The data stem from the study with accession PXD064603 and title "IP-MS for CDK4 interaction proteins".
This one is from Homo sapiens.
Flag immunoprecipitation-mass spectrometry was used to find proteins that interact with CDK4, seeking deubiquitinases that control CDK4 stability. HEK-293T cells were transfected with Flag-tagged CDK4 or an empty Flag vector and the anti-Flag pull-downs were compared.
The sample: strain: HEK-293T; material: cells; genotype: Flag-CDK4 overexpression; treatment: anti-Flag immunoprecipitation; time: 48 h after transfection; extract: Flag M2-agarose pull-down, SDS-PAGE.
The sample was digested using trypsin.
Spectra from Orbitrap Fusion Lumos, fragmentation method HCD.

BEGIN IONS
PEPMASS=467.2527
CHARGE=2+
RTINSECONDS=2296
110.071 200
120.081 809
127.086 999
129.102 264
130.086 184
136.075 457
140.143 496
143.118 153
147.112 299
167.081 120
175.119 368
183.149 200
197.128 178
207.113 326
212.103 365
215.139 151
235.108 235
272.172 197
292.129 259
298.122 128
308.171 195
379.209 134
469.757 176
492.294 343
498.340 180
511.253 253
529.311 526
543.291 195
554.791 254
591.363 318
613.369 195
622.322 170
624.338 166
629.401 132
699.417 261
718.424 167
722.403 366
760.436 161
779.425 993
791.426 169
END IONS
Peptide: (cam)-PGMVLFGR
ID confidence: fair, 80%
Could also be: none close
Neutral mass: 932.491 Da
Fragment ions:
| m/z | ion |
|---|---|
| 120.081 | imm. F |
| 127.086 | a1 |
| 175.119 | y1 |
| 212.103 | b2 |
| 379.209 | y3 |
| 492.294 | y4 |
| 591.363 | y5 |
| 722.403 | y6 |
| 779.425 | y7 |